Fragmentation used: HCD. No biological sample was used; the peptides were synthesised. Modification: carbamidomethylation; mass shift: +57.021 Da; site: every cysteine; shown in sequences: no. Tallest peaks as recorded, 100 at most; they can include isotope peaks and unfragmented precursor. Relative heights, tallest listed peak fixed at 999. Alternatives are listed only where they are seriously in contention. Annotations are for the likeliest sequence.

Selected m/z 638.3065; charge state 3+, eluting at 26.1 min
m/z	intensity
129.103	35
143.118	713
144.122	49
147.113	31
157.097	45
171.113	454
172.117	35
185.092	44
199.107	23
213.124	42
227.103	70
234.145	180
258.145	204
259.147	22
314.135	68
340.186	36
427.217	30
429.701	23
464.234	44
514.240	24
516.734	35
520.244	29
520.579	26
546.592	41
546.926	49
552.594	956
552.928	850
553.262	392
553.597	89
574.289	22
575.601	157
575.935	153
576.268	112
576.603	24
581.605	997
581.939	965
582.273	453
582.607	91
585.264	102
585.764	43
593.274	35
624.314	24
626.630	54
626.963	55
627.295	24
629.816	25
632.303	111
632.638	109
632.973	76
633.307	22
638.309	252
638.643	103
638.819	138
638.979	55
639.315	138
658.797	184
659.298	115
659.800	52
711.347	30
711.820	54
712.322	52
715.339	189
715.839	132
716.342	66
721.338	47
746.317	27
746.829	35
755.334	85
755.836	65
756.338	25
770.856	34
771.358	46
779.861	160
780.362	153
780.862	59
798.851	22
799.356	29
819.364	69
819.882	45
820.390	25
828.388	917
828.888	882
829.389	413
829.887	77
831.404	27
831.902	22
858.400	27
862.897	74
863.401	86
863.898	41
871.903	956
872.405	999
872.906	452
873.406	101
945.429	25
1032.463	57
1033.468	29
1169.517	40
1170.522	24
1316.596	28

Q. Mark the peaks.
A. y1 +K = 147.113, y2 +S = 234.145, y4 +TE = 464.234, y5 +E = 593.274, y6 +Q = 721.338, y7 +H = 858.400, y7²⁺ = 429.701, y8 +S = 945.429, y9 +S = 1032.463, y9²⁺ = 516.734, y10 +H = 1169.517, y10²⁺ = 585.264, y11 +F = 1316.596, y11²⁺ = 658.797, y12²⁺ +I = 715.339, y13²⁺ +E = 779.861, y14²⁺ +P = 828.388, y14³⁺ = 552.594, y15²⁺ +S = 871.903, y15³⁺ = 581.605, b2 +GI = 171.113, b3 +S = 258.145, y1-H2O = 129.103, y13-H2O²⁺ = 770.856, y14-NH3²⁺ = 819.882, y15-H2O²⁺ = 862.897, a2 = 143.118, precursor-H2O³⁺ = 632.303, precursor³⁺ = 638.309, internal SP-CO = 157.097, internal SP = 185.092, internal PE-CO = 199.107, internal PE = 227.103, internal SPE = 314.135, internal PEI = 340.186, internal ISPE = 427.217, internal PEIFH = 624.314, internal PEIFHS = 711.347, a2 isotope = 144.122, b2 isotope = 172.117, b3 isotope = 259.147, y14³⁺ isotope = 552.928, y14³⁺ 2nd isotope = 553.262, y14³⁺ 3rd isotope = 553.597, y15³⁺ isotope = 581.939, y15³⁺ 2nd isotope = 582.273, y15³⁺ 3rd isotope = 582.607, y10²⁺ isotope = 585.764, precursor-H2O³⁺ isotope = 632.638, precursor-H2O³⁺ 2nd isotope = 632.973, precursor-H2O³⁺ 3rd isotope = 633.307, precursor³⁺ isotope = 638.643, precursor³⁺ 2nd isotope = 638.979, y11²⁺ isotope = 659.298, y11²⁺ 2nd isotope = 659.800, y12²⁺ isotope = 715.839, y12²⁺ 2nd isotope = 716.342, y13-H2O²⁺ isotope = 771.358, y13²⁺ isotope = 780.362, y13²⁺ 2nd isotope = 780.862, y14-NH3²⁺ isotope = 820.390, y14²⁺ isotope = 828.888, y14²⁺ 2nd isotope = 829.389, y14²⁺ 3rd isotope = 829.887, y15-H2O²⁺ isotope = 863.401, y15-H2O²⁺ 2nd isotope = 863.898, y15²⁺ isotope = 872.405, y15²⁺ 2nd isotope = 872.906, y15²⁺ 3rd isotope = 873.406, y9 isotope = 1033.468, y10 isotope = 1170.522

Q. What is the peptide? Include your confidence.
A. GISPEIFHSSHQETESK
Conf.: confident, 99%